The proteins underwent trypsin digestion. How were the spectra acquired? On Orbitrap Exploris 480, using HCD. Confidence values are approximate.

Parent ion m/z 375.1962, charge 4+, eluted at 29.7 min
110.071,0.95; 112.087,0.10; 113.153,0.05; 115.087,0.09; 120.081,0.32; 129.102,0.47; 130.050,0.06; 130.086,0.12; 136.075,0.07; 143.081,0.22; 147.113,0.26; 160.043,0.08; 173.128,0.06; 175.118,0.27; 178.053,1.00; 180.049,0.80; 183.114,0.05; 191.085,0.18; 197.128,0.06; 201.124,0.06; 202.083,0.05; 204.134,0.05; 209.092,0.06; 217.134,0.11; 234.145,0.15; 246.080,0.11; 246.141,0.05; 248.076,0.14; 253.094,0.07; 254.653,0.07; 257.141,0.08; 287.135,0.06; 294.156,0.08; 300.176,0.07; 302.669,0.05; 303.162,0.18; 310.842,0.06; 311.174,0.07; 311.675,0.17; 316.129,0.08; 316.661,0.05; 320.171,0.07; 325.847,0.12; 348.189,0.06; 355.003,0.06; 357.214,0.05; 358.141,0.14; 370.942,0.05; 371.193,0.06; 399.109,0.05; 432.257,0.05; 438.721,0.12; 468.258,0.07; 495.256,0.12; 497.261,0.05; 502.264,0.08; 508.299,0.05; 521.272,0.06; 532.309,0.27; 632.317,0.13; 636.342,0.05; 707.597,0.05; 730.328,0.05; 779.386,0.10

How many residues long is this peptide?
It contains 12 residues.

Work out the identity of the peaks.
147.113 is y1+ +K | 234.145 is y2+ +S | 348.189 is y3+ +N | 495.256 is y4+ +F | 632.317 is y5+ +H | 316.661 is y5++ | 779.386 is y6+ +F | 438.721 is y7++ +P | 508.299 is b4+ | 254.653 is b4++ | 311.675 is b5++ +N | 502.264 is b8++ +PFH | 129.102 is y1-H2O+ | 130.086 is y1-NH3+ | 246.141 is b4-NH3++ | 302.669 is b5-H2O++ | 303.162 is b5-NH3++ | 370.942 is p-NH3++++ | 730.328 is int. PFHFNS | 110.071 is imm H | 120.081 is imm F | 371.193 is p-NH3++++ M+1

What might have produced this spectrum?
HKNKNPFHFNSK
Chance of being right: 0.99